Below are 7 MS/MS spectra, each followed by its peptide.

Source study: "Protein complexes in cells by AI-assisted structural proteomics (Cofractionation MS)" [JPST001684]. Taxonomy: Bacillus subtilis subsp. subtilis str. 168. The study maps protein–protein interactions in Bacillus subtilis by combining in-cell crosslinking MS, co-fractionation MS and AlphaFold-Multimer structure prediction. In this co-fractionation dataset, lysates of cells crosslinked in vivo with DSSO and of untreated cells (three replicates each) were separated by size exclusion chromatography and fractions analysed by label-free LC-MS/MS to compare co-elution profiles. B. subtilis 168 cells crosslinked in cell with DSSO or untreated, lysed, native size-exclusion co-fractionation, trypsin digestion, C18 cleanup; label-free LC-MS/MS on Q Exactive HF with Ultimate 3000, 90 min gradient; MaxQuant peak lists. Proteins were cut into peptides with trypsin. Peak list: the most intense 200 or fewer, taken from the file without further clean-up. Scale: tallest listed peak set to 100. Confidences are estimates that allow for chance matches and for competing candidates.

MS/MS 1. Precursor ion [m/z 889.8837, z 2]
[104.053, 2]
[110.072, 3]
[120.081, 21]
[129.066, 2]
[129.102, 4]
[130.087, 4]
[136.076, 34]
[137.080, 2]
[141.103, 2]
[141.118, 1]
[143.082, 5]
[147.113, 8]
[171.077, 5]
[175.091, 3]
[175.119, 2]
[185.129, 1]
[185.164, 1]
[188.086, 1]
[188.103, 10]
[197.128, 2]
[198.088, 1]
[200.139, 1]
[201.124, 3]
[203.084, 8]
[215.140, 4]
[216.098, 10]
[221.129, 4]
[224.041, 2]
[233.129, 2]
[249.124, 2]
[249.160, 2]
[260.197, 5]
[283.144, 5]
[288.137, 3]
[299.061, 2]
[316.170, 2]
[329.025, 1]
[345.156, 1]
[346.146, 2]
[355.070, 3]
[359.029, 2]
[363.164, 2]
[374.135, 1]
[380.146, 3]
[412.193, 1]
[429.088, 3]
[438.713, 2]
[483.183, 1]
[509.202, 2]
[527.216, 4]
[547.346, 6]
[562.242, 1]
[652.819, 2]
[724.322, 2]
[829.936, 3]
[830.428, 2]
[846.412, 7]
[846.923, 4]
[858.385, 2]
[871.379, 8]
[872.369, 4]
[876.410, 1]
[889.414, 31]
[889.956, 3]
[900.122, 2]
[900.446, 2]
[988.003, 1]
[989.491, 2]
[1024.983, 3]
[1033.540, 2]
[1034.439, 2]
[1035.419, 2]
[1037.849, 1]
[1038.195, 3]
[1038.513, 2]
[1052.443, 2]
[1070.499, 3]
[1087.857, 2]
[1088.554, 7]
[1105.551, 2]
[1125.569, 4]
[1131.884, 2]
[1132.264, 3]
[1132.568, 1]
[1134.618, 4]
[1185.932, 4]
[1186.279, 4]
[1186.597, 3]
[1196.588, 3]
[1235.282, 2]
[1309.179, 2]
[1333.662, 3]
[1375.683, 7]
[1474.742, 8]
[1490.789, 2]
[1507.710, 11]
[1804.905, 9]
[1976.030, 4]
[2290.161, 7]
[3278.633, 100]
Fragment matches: imm M (104.053); imm F (120.081); y1-H2O (129.102); y1-NH3 (130.087); y1 (147.113); a2 (175.091); b2 (203.084); b3 (316.170); b5 (562.242); y5 (724.322); y8 (1070.499)
Best candidate: AMLDMM(+15.99)AQFDEWFK
Probability: 85%
Mass error: +0.8 ppm; Taxon: Bacillus subtilis; Precursor neutral mass: 1777.753 Da

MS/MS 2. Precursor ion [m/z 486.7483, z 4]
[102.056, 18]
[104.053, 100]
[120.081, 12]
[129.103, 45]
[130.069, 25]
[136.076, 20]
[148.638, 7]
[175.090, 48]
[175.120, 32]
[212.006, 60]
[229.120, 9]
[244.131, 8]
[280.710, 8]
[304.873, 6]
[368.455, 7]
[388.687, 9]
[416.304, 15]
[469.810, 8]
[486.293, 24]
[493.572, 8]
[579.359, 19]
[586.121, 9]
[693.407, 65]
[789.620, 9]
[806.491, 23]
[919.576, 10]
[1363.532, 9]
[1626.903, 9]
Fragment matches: imm E (102.056); imm M (104.053); imm F (120.081); imm Y (136.076); a2 (175.090); y1 (175.120); internal-DK (244.131); y3 (416.304); y4 (579.359); y5 (693.407); y6 (806.491); y7 (919.576)
Best candidate: MAGDKFDMEILNYIKR
Probability: 90%
Mass error: -0.2 ppm; Taxon: Bacillus subtilis; Precursor neutral mass: 1942.964 Da

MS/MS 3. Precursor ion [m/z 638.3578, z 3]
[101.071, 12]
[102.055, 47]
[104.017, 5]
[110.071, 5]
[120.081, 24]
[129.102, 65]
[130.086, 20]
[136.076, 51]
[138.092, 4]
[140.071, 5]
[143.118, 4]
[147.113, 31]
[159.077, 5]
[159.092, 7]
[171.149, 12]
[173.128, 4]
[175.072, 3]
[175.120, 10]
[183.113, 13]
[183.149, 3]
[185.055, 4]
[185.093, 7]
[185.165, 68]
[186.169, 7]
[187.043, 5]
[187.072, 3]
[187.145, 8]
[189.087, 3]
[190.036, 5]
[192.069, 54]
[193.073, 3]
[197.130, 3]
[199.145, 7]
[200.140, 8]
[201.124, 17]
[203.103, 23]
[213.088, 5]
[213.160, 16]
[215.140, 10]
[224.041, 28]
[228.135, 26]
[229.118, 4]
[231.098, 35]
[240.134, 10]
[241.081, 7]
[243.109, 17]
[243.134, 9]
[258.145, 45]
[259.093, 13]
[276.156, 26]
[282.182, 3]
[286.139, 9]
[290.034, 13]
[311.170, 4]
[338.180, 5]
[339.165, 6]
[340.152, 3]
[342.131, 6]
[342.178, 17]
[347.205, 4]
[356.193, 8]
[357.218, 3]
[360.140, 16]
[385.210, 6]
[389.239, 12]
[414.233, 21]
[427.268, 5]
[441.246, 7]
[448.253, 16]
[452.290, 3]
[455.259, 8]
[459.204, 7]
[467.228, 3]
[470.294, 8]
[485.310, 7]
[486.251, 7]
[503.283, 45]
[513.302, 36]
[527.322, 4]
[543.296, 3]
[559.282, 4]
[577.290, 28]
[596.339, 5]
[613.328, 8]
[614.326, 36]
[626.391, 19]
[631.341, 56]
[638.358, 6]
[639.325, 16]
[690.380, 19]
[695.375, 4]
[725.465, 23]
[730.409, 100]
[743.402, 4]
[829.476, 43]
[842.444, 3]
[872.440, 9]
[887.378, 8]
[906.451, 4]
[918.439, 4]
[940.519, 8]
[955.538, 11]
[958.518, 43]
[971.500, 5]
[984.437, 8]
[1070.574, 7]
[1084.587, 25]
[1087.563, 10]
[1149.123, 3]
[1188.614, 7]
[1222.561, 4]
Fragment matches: imm Q (101.071); imm E (102.055); y1-H2O (129.102); y1-NH3 (130.086); y1 (147.113); internal-EG-CO (159.077); internal-VV-CO (171.149); internal-VT-CO (173.128); internal-VT-H2O (183.113); a2 (185.165); a2 iso1 (186.169); internal-EG (187.072); internal-VV (199.145); internal-VQ-CO (200.140); internal-VT (201.124); internal-TE-CO (203.103); internal-TE-H2O (213.088); b2 (213.160); internal-IE-CO (215.140); internal-VQ (228.135); internal-EV (229.118); internal-TE (231.098); internal-EE-H2O (241.081); internal-QN (243.109); internal-IE (243.134); y2-H2O (258.145); internal-EE (259.093); y2 (276.156); internal-EGV (286.139); internal-TEE-H2O (342.131); internal-VQN (342.178); internal-QNI (356.193); internal-TEE (360.140); internal-EGVV (385.210); y3 (389.239); internal-VKEG (414.233); internal-VVQN (441.246); b4-H2O (452.290); internal-VQNI (455.259); b4 (470.294); y4-NH3 (486.251); y4 (503.283); b5 (527.322); y5-H2O (613.328); b6 (626.391); y5 (631.341); prec 3+ (638.358); y6 (730.409); y7 (829.476); y15-NH3 2+ (842.444); y8-H2O (940.519); b9 (955.538); y8 (958.518); b10 (1084.587); y9 (1087.563); y10 (1188.614)
Best candidate: LVKEGVVTEEVVQNIEK
Probability: 99%
Mass error: -0.1 ppm; Taxon: Bacillus subtilis; Precursor neutral mass: 1912.052 Da

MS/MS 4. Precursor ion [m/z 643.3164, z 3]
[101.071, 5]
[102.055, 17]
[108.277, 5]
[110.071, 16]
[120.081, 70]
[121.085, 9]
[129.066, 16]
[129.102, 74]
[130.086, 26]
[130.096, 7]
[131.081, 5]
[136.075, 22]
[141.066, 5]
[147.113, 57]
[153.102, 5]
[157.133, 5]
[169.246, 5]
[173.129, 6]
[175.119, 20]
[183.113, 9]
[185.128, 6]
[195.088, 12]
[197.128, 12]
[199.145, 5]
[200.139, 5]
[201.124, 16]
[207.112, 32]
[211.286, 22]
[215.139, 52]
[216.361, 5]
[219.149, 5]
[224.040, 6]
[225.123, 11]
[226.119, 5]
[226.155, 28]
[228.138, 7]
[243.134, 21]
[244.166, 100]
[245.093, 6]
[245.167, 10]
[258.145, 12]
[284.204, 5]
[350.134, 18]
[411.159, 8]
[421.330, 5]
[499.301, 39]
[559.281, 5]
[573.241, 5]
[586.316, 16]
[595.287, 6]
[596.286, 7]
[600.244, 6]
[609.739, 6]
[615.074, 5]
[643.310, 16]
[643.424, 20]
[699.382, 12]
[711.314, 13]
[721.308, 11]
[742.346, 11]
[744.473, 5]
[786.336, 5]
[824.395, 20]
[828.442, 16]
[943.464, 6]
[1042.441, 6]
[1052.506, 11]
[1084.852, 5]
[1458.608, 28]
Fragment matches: imm E (102.055); imm H (110.071); imm F (120.081); imm F iso1 (121.085); y1 (175.119); b2 (195.088); b4 (411.159); y4 (499.301); b6 (595.287); y6 (699.382); b7 (742.346); y8 (943.464)
Best candidate: GHTDIAFVSGPM(+15.99)AEPINR
Probability: 90%
Mass error: +0.8 ppm; Taxon: Bacillus subtilis; Precursor neutral mass: 1926.927 Da

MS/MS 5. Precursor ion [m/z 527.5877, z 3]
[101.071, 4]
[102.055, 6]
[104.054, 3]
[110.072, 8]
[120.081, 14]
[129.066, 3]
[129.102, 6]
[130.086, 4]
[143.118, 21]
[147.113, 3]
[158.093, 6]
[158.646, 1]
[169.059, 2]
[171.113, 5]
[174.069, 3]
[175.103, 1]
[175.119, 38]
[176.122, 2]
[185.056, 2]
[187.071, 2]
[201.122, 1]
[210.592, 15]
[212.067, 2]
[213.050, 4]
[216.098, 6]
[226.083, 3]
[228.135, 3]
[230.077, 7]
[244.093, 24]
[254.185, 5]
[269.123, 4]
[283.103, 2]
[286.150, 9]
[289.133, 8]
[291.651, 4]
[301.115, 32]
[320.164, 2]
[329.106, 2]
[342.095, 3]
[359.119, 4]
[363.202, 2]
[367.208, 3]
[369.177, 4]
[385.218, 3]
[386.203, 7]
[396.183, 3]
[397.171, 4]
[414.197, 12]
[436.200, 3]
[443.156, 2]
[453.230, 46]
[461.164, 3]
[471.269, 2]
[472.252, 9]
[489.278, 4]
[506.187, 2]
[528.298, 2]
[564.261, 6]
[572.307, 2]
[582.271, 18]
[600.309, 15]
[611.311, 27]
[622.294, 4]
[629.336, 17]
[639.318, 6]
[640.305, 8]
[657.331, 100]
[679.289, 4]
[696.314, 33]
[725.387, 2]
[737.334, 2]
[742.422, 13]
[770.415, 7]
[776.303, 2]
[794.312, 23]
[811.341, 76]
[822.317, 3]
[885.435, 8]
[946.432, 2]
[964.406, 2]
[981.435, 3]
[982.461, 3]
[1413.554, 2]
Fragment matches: imm Q (101.071); a1 (102.055); imm M (104.054); imm F (120.081); internal-GI-CO (143.118); y1-NH3 (158.093); internal-GI (171.113); y1 (175.119); y1 iso1 (176.122); internal-SQ (216.098); internal-NE-H2O (226.083); internal-DN (230.077); internal-NE (244.093); b2-NH3 (269.123); b2 (286.150); y2-NH3 (289.133); b5-H2O 2+ (291.651); b6-H2O 2+ (320.164); internal-DNE (359.119); b3-H2O (367.208); b3 (385.218); internal-SQGI (386.203); y6-H2O 2+ (397.171); internal-QGID (414.197); y3-NH3 (436.200); y3 (453.230); internal-RVSQ (471.269); b4 (472.252); internal-DNEF (506.187); y4-H2O (564.261); y4 (582.271); b5 (600.309); a6 (629.336); b6-H2O (639.318); b6-NH3 (640.305); b6 (657.331); y5-NH3 (679.289); y5 (696.314); a7 (742.422); b7 (770.415); y6-NH3 (794.312); y6 (811.341); b8 (885.435); y8 (981.435); b9-NH3 (982.461)
Best candidate: ERVSQGIDNEFMR
Probability: 99%
Mass error: -0.0 ppm; Taxon: Bacillus subtilis; Precursor neutral mass: 1579.741 Da

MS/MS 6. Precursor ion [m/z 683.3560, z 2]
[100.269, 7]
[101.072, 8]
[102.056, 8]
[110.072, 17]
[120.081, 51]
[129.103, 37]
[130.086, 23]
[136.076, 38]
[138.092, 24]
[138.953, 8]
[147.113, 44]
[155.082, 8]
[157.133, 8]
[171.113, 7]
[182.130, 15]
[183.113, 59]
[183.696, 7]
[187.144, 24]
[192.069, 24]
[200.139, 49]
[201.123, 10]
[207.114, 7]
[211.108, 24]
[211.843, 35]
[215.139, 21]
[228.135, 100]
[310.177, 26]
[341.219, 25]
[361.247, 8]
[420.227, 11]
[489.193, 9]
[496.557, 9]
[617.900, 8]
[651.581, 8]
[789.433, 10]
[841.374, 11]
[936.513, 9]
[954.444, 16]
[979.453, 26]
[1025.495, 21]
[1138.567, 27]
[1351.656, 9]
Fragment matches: imm E (102.056); y1-H2O (129.103); y1-NH3 (130.086); imm Y (136.076); y1 (147.113); a2 (200.139); b2-NH3 (211.108); b2 (228.135); b3 (341.219); y3 (420.227); y6 (841.374); y7 (954.444); y8 (1025.495); y9 (1138.567)
Best candidate: INLAIEEYC[+71.0371]VK
Probability: 90%
Taxon: Bacillus subtilis; Precursor neutral mass: 1364.697 Da

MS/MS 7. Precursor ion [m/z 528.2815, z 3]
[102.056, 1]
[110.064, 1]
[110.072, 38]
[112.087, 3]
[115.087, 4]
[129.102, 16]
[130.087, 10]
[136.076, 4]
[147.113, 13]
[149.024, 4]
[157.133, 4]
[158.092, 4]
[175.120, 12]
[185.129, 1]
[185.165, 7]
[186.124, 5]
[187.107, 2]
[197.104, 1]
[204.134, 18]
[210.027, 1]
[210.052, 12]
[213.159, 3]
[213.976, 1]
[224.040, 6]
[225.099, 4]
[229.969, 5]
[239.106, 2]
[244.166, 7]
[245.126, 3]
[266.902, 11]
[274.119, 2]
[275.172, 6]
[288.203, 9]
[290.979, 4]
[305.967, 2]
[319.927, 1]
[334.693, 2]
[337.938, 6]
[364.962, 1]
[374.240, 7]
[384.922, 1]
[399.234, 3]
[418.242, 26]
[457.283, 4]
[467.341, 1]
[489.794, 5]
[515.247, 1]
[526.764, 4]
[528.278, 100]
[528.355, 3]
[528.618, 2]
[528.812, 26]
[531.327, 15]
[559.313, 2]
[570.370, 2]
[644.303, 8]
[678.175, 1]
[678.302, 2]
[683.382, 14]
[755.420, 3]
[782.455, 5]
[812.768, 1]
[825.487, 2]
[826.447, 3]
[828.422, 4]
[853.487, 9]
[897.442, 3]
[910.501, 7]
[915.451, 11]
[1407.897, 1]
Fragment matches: imm E (102.056); imm H (110.072); imm R-NH3 (112.087); y1-NH3 (158.092); y1 (175.120); y2-NH3 (245.126); y6 2+ (334.693); y4 (418.242); y5 (531.327); b5 (644.303); y7 (755.420); y8 (826.447); b7 (828.422); b8-H2O (897.442); b8 (915.451)
Best candidate: RTQEEIASHIGVSR
Probability: 99%
Mass error: +0.2 ppm; Taxon: Bacillus subtilis; Precursor neutral mass: 1581.823 Da